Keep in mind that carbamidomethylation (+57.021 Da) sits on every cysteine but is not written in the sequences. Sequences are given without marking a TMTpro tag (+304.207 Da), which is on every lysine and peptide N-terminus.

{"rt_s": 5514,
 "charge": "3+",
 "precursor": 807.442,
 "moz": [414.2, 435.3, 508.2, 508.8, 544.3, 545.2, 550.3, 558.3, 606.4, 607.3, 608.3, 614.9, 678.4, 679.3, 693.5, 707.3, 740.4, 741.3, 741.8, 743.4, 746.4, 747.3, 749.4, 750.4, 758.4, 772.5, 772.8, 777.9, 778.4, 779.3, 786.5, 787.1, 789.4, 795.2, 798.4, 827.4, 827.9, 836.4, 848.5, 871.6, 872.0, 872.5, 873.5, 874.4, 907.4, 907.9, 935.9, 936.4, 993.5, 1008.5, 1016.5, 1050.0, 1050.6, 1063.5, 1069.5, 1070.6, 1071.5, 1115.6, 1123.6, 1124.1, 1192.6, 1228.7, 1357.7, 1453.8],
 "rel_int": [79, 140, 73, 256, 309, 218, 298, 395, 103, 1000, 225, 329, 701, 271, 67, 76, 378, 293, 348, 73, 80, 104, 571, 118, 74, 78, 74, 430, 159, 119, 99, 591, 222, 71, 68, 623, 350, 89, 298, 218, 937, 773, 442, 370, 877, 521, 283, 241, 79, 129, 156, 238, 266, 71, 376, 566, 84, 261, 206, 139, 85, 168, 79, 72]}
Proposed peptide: VVDGAGNVVLEQSVAAGDIFR
Conf.: 0.99
Runners-up: none
Elemental formula: C100[13C]7H175N27[15N]2O34; Bond coverage: 13 of 20; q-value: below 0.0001; Species: Streptomyces formicae; Neutral mass: 2419.304 Da; Order not shown by the fragments: V1-A5, G6-V8, Q12-S13
Peak labels: 607.3 [y5], 872.0 [b15(2+)], 907.4 [b16(2+)], 678.4 [y6], 827.4 [b14-H2O(2+)], 787.1 [b13(2+)], 749.4 [y7], 777.9 [b13-H2O(2+)], 614.9 [b10(2+)], 550.3 [y4], 848.5 [y8], 935.9 [b17(2+)], 679.3 [y6 13C], 1050.6 [b19(2+)], 1115.6 [b9], 508.8 [b8(2+)], 608.3 [y5 13C], 1123.6 [b20(2+)], 1228.7 [b10], 1016.5 [b8], 435.3 [y3], 750.4 [y7 13C], 836.4 [b14(2+)], 1192.6 [y11], 746.4 [b5], 993.5 [b18(2+)], 1357.7 [b11], 1063.5 [y10]

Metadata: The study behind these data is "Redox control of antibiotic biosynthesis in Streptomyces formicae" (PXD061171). Sampled organism(s): Streptomyces formicae. Recorded for this sample: material: whole-cell biomass; medium: SFM agar; time: 5 days growth. The protease here was trypsin. Note that the data were acquired on Orbitrap Eclipse with CID fragmentation. Fragment m/z values are accurate only to about 0.5.